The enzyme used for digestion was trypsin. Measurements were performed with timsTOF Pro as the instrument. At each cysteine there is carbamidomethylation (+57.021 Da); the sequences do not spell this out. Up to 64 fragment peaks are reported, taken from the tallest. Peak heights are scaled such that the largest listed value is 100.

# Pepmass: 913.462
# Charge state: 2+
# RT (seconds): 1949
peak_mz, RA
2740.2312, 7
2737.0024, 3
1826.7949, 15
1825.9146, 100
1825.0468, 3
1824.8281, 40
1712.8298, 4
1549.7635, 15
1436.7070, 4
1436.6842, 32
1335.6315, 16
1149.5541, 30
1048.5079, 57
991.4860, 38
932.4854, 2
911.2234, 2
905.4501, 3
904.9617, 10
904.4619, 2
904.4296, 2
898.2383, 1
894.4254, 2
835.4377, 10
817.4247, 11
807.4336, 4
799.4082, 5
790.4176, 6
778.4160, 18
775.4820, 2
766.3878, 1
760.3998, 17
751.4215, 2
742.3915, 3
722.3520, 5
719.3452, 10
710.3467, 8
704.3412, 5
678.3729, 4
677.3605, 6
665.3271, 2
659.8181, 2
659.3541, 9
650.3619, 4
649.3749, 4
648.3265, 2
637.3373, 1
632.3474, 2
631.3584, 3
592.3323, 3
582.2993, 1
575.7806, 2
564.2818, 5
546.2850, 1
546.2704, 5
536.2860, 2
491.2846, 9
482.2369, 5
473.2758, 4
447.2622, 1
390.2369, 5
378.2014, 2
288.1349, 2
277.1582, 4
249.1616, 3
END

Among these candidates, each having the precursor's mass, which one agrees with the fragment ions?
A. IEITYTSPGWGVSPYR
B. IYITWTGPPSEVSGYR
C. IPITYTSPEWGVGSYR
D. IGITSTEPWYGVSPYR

Selected: B, IYITWTGPPSEVSGYR.

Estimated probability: 0.99
Ions assigned:
* 249.1616 = a2
* 277.1582 = b2
* 288.1349 = internal TW
* 378.2014 = internal YIT
* 390.2369 = b3
* 473.2758 = b4-H2O
* 482.2369 = y4
* 491.2846 = b4
* 564.2818 = y5-NH3
* 649.3749 = a5
* 659.3541 = b5-H2O
* 677.3605 = b5
* 710.3467 = y6
* 760.3998 = b6-H2O
* 766.3878 = y14-H2O++
* 778.4160 = b6
* 817.4247 = b7-H2O
* 835.4377 = b7
* 894.4254 = y8
* 904.4619 = p-H2O++
* 932.4854 = b8
* 991.4860 = y9
* 1048.5079 = y10
* 1149.5541 = y11
* 1335.6315 = y12
* 1436.6842 = y13
* 1549.7635 = y14
* 1712.8298 = y15
* 1825.9146 = p